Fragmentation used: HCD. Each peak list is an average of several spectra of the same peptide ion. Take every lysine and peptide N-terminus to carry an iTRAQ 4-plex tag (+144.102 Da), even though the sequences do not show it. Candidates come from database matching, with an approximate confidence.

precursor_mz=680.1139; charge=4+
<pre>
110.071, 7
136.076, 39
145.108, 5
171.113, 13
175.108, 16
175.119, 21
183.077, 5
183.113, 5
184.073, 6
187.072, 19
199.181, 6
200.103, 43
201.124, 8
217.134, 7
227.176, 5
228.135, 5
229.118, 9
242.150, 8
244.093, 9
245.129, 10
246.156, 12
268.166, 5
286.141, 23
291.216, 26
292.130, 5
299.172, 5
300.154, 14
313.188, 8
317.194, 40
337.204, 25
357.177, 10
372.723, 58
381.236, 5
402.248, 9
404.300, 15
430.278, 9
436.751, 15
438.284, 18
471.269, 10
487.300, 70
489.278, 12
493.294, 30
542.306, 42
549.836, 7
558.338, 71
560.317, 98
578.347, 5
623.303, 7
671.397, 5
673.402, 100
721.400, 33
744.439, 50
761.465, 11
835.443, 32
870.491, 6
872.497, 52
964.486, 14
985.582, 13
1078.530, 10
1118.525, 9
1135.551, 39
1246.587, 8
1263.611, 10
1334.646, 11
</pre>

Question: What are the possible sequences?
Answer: AVSSAIAQLLGEVAQGNENYAGIAAR
Probability: 99%

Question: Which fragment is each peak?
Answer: 175.119 = y1 +R | 246.156 = y2 +A | 317.194 = y3 +A | 430.278 = y4 +I | 487.300 = y5 +G | 558.338 = y6 +A | 721.400 = y7 +Y | 835.443 = y8 +N | 964.486 = y9 +E | 1078.530 = y10 +N | 1135.551 = y11 +G | 1263.611 = y12 +Q | 1334.646 = y13 +A | 402.248 = b3 +AVS | 489.278 = b4 +S | 560.317 = b5 +A | 673.402 = b6 +I | 744.439 = b7 +A | 872.497 = b8 +Q | 985.582 = b9 +L | 1118.525 = y11-NH3 | 1246.587 = y12-NH3 | 623.303 = y12-H2O(2+) | 471.269 = b4-H2O | 542.306 = b5-H2O | 171.113 = internal-LG | 187.072 = internal-GE | 199.181 = internal-LL-CO | 200.103 = internal-AQ | 201.124 = internal-EV-CO | 227.176 = internal-LL | 229.118 = internal-EV | 242.150 = internal-QL | 244.093 = internal-NE | 286.141 = internal-GEV | 292.130 = internal-YAG | 299.172 = internal-VAQ | 300.154 = internal-LGE | 313.188 = internal-IAQ | 357.177 = internal-GEVA | 136.076 = imm(Y) | 145.108 = whole tag

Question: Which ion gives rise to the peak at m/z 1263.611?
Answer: m/z 1263.611 is labelled y12, which refers to the last 12 residues (QGNENYAGIAAR), charge 1+.

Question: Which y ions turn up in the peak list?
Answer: y1, y2, y3, y4, y5, y6, y7, y8, y9, y10, y11, y12 and y13.